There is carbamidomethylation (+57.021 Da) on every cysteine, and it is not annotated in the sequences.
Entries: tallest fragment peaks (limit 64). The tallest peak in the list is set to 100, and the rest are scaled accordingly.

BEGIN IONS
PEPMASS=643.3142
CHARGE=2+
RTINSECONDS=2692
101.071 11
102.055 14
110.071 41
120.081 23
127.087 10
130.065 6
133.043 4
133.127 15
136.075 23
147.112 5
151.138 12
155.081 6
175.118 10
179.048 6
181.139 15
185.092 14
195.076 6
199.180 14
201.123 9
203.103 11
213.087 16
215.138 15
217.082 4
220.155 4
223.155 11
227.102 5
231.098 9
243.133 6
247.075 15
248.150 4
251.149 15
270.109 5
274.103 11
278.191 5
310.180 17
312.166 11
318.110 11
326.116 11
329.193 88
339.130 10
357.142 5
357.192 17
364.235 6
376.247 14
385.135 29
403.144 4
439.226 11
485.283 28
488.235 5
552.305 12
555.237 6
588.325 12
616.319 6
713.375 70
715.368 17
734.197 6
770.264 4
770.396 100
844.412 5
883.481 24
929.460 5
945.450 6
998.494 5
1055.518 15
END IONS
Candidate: ETGDLGPMGVPGR 99%
Modified residues: none
Elemental formula: C53H88N16O19S
Monoisotopic mass: 1284.6132 Da
Error: +0.5 ppm
Explained intensity: 53%
Backbone bonds with an ion: 9 of 12
Taxon: Homo sapiens
Measured neutral mass: 1284.614 Da
Order not fixed by the main ion series: E1-T2, G9-V10, P11-G12
Annotation: 175.12 (y1); 329.19 (y3); 485.28 (y5); 616.32 (y6); 713.38 (y7); 357.19 (y7^2); 770.40 (y8); 883.48 (y9); 998.49 (y10); 1055.52 (y11); 231.10 (b2); 403.14 (b4); 312.17 (y3-NH3); 213.09 (b2-H2O); 270.11 (b3-H2O); 385.14 (b4-H2O); 555.24 (b6-H2O); 102.06 (a1); 203.10 (a2); 127.09 (internal GP-CO); 155.08 (internal GP); 274.10 (internal TGD)

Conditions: Species sampled: Homo sapiens. Sample conditions: strain: HCA2-hTert; material: primary fibroblasts; genotype: wild type; treatment: heavy SILAC labeling (13C6 Arg, 13C6 Lys); time: 4 days of labeling; medium: SILAC MEM with 15% dialyzed FBS; setting: confluent quiescent culture; fraction: 3. Fragment ions were generated by HCD.